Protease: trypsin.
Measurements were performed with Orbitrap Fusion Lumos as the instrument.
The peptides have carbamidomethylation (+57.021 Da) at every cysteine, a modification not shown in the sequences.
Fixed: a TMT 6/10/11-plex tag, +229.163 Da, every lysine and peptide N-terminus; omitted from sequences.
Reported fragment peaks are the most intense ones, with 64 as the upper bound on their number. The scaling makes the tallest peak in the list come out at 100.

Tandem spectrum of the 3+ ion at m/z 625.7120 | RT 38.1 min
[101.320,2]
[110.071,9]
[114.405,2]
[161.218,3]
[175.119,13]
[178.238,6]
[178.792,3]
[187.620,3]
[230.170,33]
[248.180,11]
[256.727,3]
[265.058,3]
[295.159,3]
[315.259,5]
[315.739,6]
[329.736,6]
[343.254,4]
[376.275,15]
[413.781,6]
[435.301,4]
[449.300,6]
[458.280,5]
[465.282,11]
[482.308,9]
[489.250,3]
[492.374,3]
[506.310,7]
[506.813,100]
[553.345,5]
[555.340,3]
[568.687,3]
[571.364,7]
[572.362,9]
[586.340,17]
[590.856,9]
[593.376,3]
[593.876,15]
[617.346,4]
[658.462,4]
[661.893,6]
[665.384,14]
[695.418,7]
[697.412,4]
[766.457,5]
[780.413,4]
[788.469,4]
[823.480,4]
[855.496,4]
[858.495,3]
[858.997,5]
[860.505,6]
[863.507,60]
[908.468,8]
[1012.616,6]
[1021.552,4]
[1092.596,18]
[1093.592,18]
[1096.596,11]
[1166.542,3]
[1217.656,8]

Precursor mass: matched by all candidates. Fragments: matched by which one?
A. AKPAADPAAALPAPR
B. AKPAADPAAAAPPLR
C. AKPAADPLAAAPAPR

Option B. Matched b and y ion counts: 15 for A, 17 for B and 11 for C.

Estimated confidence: 0.99
Assigned peaks: {"175.119": "y_1", "482.308": "y_4", "553.345": "y_5", "695.418": "y_7", "766.457": "y_8", "863.507": "y_9", "1217.656": "y_13", "658.462": "b_2", "329.736": "b_2²⁺", "413.781": "b_4²⁺", "449.300": "b_5²⁺", "1012.616": "b_6", "506.813": "b_6²⁺", "555.340": "b_7²⁺", "590.856": "b_8²⁺", "661.893": "b_10²⁺", "697.412": "b_11²⁺", "465.282": "y_4-NH3", "230.170": "whole tag"}